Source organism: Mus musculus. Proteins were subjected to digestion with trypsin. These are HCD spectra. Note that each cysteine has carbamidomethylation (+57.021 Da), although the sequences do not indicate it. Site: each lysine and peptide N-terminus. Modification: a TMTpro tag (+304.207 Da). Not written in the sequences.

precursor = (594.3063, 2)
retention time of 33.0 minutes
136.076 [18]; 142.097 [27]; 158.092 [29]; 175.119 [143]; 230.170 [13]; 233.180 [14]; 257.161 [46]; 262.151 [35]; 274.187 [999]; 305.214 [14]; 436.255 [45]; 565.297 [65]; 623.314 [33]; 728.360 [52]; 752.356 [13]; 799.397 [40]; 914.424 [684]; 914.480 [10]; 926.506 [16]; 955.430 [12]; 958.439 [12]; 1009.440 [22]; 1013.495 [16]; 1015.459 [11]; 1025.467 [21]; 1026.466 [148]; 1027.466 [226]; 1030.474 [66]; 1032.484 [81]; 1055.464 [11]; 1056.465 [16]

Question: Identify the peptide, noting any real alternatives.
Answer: MEYADVR
ID confidence: confident, 99%

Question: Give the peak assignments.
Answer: 136.076 (imm. Y) | 158.092 (y(1)-NH3+) | 175.119 (y(1)+) | 257.161 (y(2)-NH3+) | 274.187 (y(2)+) | 305.214 (cleaved tag) | 436.255 (b(1)+) | 565.297 (b(2)+) | 623.314 (y(5)+) | 728.360 (b(3)+) | 752.356 (y(6)+) | 799.397 (b(4)+) | 914.424 (b(5)+) | 1013.495 (b(6)+)

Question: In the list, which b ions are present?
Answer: b1, b2, b3, b4, b5 and b6.

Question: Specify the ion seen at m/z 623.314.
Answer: m/z 623.314 is labelled y(5)+, which refers to the last 5 residues (YADVR), charge 1+.

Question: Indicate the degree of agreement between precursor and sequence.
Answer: The error is +0.3 ppm relative to the theoretical m/z of 594.3061.